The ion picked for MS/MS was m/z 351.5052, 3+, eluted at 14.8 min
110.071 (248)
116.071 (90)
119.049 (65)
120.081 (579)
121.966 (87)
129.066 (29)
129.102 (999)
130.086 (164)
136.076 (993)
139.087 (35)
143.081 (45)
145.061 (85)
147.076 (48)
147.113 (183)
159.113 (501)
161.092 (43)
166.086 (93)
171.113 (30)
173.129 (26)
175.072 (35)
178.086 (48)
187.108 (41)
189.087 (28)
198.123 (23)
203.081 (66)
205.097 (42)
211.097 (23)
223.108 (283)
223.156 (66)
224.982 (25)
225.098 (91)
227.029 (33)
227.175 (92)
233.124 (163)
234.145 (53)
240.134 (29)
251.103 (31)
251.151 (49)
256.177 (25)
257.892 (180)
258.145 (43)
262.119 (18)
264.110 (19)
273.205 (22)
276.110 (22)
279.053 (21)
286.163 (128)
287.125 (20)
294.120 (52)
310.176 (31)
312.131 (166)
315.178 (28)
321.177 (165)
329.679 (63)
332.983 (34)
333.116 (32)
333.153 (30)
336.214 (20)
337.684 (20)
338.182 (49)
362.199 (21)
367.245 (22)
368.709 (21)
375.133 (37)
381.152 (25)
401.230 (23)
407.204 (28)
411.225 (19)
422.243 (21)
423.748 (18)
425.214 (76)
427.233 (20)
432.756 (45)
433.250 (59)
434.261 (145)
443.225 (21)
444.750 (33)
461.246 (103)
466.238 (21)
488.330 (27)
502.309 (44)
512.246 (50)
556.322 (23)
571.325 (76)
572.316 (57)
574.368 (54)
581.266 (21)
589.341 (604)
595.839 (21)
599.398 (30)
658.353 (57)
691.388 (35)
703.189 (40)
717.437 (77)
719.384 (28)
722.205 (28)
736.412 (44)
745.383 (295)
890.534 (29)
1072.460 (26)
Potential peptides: {"GSYSSHISSK": 0.99}
Formula: C44H69N13O17
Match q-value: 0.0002
Interpreted peaks:
- y1, 147.11
- y2, 234.15
- y3, 321.18
- y3^2+, 161.09
- y4, 434.26
- y5, 571.33
- y5^2+, 286.16
- y6, 658.35
- y6^2+, 329.68
- y7, 745.38
- b2, 145.06
- y1-H2O, 129.10
- y1-NH3, 130.09
- int. SSH-H2O, 294.12
- int. SSH, 312.13
- int. SHI, 338.18
- int. SSHI, 425.21
- immonium H, 110.07
- immonium Y, 136.08

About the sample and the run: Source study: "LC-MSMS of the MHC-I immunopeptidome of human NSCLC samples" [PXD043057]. The biological material was derived from Homo sapiens. Experimental condition: material: lung tumor tissue; clinical group: non-small cell lung carcinoma; extract: MHC class I immunoprecipitation (W6/32), eluted peptides. Prep note: protease digestion skipped. These spectra were measured on orbitrap.